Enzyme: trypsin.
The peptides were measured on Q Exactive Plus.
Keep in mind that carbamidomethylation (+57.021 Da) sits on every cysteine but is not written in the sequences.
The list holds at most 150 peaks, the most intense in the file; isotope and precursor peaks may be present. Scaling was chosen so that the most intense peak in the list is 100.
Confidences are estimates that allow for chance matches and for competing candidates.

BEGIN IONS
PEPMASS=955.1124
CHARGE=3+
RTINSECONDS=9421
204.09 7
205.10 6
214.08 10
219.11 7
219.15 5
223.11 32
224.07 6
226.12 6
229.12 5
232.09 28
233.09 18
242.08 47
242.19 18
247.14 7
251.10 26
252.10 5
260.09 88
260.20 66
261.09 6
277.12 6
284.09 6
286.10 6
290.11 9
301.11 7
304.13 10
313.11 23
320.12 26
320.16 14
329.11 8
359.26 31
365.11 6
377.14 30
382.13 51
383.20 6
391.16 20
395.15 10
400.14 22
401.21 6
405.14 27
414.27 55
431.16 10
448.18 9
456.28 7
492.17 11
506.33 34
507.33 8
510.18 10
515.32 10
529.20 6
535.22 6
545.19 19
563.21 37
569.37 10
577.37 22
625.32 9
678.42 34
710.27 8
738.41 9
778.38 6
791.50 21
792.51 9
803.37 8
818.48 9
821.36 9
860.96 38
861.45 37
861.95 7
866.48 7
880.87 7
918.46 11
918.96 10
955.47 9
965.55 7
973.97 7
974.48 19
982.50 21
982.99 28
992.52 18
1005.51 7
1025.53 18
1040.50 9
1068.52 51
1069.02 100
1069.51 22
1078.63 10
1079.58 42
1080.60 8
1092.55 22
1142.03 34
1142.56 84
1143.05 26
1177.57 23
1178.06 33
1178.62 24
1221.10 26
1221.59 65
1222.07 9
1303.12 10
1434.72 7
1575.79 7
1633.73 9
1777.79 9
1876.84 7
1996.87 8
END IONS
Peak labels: y2 +LK (260.20), y3 +V (359.26), y4 +F (506.33), y5 +A (577.37), y6 +T (678.42), y7 +L (791.50), y9 +TW (1078.63), y15++ (860.96), y16++ +N[Deamidated] (918.46), y17++ +Q (982.50), y19++ +GD (1068.52), y20++ +F (1142.03), y21++ +A (1177.57), y22++ +S (1221.10), b3 +DGS (260.09), b5 +YS (510.18), y2-H2O (242.19), y17-NH3++ (973.97), b3-H2O (242.08), b4-H2O (405.14), b5-H2O (492.17), b6-H2O (563.21), b7-H2O (710.27), a3 (232.09), internal-GDQ (301.11), internal-FGD (320.12), internal-TAF (320.16), internal-AFGD (391.16), internal-GSYS (395.15), internal-FGDQ (448.18), b3 13C (261.09), y4 13C (507.33), y7 13C (792.51), y15++ 13C (861.45), y15++ 13C2 (861.95), y16++ 13C (918.96), y19++ 13C (1069.02), y19++ 13C2 (1069.51), y21++ 13C (1178.06), y22++ 13C (1221.59)
Proposed peptides:
1. DGSYSAFGDQN[Deamidated]GEREGNTWLTAFVLK	0.95
Modifications: deamidation on N11
Elemental formula: C126H183N33O44
Precursor mass error: +2.0 ppm
Matched intensity: 55%
Bond coverage: 15 of 25
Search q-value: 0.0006
Stretches of unproven order: D1-S3, G8-D9, G12-N17, T18-W19, L25-K26